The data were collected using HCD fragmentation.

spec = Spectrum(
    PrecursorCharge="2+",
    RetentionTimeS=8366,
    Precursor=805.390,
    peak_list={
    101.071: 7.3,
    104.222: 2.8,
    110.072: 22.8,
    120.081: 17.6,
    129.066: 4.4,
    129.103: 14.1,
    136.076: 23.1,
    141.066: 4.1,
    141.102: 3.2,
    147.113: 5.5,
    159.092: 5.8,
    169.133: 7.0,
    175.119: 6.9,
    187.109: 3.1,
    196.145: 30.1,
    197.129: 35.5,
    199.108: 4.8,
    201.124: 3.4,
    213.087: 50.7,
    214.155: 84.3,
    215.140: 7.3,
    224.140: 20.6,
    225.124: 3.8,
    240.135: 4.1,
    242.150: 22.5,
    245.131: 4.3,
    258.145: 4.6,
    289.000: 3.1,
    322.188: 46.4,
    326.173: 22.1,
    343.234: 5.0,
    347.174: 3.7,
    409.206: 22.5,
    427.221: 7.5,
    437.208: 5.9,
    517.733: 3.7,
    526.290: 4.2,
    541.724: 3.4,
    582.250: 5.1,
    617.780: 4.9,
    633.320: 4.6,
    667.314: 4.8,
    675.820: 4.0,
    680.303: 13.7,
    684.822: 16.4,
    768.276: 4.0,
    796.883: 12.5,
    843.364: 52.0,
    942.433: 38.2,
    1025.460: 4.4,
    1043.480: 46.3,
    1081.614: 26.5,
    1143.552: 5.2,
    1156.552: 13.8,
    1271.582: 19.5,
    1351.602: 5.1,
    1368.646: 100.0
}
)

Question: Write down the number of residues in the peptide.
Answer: The peptide has 13 residues.

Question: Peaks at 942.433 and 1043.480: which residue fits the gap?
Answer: The gap equals 101.047 and corresponds to threonine (T), which has a residue mass of 101.048.

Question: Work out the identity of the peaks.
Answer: y1 +R at 175.119, y2 +F at 322.188, y5 +NED at 680.303, y6 +Y at 843.364, y7 +V at 942.433, y8 +T at 1043.480, y10 +DL at 1271.582, y11 +P at 1368.646, y11^2+ at 684.822, b2 +QL at 242.150, y8-H2O at 1025.460, y11-H2O^2+ at 675.820, b2-H2O at 224.140, b2-NH3 at 225.124, a1 at 101.071, a2 at 214.155, parent-NH3^2+ at 796.883, int LT-H2O at 197.129, int TV at 201.124, int PD at 213.087, int LT at 215.140, int LPD at 326.173, int PDLT at 427.221, int PDLTV at 526.290, imm(F) at 120.081, imm(Y) at 136.076

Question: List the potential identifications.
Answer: QLPDLTVYNEDFR
Confidence in the match: probable
Other possibilities: none found

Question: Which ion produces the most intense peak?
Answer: At m/z 1368.646 the ion is y11, which denotes the last 11 residues (PDLTVYNEDFR), charge 1+.

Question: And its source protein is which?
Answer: OTU domain-containing protein 7B (OTUD7B, Q6GQQ9), residues 136 to 148.